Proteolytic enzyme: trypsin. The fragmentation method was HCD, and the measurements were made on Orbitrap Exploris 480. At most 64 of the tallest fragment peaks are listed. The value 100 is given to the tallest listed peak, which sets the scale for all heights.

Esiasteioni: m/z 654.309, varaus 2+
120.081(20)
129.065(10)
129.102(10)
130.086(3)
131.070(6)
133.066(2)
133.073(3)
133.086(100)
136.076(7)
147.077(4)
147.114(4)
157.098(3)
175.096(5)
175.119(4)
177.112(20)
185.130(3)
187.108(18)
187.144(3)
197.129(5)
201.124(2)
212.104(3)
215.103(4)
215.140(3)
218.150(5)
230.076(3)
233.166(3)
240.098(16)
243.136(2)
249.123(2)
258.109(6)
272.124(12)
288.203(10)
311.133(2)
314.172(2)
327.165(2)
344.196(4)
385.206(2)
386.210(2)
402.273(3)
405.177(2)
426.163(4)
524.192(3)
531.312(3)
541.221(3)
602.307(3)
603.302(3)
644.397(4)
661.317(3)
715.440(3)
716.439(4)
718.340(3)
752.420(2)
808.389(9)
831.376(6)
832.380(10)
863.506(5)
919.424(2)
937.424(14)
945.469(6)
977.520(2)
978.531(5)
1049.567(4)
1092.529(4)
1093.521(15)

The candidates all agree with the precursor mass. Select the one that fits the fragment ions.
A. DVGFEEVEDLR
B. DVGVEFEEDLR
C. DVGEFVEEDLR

The answer is B. The b and y ions that match come to 5 for A, 8 for B and 6 for C.

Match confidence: near certain, 99%
Identified fragments: 120.081 -> imm. F; 175.119 -> y1; 187.108 -> a2; 215.103 -> b2; 272.124 -> b3; 288.203 -> y2; 385.206 -> internal VGVE; 661.317 -> y5; 808.389 -> y6; 919.424 -> y7-H2O; 937.424 -> y7; 1093.521 -> y9